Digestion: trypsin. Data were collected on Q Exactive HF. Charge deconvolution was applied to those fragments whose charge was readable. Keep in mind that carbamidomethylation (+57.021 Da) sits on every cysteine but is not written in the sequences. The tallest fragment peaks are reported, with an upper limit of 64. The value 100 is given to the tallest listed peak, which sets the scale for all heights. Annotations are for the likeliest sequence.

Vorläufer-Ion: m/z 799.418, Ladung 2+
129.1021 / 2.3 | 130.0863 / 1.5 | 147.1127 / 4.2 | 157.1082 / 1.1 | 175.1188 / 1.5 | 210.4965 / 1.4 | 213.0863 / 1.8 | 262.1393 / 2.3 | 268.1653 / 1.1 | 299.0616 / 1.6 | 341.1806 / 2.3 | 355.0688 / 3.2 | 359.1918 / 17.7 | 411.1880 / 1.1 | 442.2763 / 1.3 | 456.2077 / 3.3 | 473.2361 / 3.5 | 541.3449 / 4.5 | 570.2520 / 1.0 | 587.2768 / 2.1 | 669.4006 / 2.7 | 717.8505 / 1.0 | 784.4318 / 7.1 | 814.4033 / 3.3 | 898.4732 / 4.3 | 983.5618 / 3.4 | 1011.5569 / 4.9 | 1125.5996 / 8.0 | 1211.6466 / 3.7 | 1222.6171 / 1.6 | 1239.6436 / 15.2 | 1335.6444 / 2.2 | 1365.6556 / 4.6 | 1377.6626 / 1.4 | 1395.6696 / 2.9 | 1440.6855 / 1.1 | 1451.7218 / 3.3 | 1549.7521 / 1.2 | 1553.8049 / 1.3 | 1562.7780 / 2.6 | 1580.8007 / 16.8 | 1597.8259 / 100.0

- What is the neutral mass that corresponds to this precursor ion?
  1596.821 Da = 2 × (m/z − 1.00728).

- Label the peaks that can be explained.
  129.1021 = y1-H2O+ | 130.0863 = y1-NH3+ | 147.1127 = y1+ | 262.1393 = y2+ | 341.1806 = y3-H2O+ | 359.1918 = y3+ | 442.2763 = b4+ | 456.2077 = y4-NH3+ | 473.2361 = y4+ | 541.3449 = b5+ | 570.2520 = y5-NH3+ | 587.2768 = y5+ | 669.4006 = b6+ | 717.8505 = b13-NH3++ | 784.4318 = b7+ | 814.4033 = y7+ | 898.4732 = b8+ | 983.5618 = a9+ | 1011.5569 = b9+ | 1125.5996 = b10+ | 1211.6466 = a11+ | 1222.6171 = b11-NH3+ | 1239.6436 = b11+ | 1451.7218 = b13+ | 1597.8259 = parent+

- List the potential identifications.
  RITAVQDNLNNPDK
Confidence: 99%